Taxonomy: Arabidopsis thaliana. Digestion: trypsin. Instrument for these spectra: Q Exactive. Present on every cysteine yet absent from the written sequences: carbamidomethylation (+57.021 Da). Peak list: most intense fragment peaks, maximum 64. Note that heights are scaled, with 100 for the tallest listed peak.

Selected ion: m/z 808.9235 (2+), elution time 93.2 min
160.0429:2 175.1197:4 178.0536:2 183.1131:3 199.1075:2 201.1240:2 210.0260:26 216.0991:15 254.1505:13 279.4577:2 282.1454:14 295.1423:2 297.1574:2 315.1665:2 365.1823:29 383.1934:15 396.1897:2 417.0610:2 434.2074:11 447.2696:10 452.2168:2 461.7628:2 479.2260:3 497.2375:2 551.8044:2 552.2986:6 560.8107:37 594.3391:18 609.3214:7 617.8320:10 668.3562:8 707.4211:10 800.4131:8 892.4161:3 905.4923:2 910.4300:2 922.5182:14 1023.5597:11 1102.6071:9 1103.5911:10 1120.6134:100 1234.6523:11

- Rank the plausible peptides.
  (-17.03)-QAVTNPTNTIFGSKR
Match confidence: confident
Runners-up: n/a

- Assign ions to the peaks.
  175.1197 -> y1; 183.1131 -> int VT-H2O; 199.1075 -> int PT; 201.1240 -> int VT; 216.0991 -> int TN; 254.1505 -> a3; 282.1454 -> b3; 297.1574 -> int VTN-H2O; 315.1665 -> int VTN; 365.1823 -> b4-H2O; 383.1934 -> b4; 447.2696 -> y4; 461.7628 -> y8 2+; 479.2260 -> b5-H2O; 497.2375 -> b5; 551.8044 -> y10-H2O 2+; 552.2986 -> y10-NH3 2+; 560.8107 -> y10 2+; 594.3391 -> y5; 609.3214 -> y11-NH3 2+; 617.8320 -> y11 2+; 668.3562 -> y12 2+; 707.4211 -> y6; 800.4131 -> p-NH3 2+; 892.4161 -> b9-H2O; 905.4923 -> y8-NH3; 910.4300 -> b9; 922.5182 -> y8; 1023.5597 -> y9; 1102.6071 -> y10-H2O; 1103.5911 -> y10-NH3; 1120.6134 -> y10; 1234.6523 -> y11

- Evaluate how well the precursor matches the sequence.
  The theoretical value, m/z 808.9232, yields a relative error of +0.4 ppm.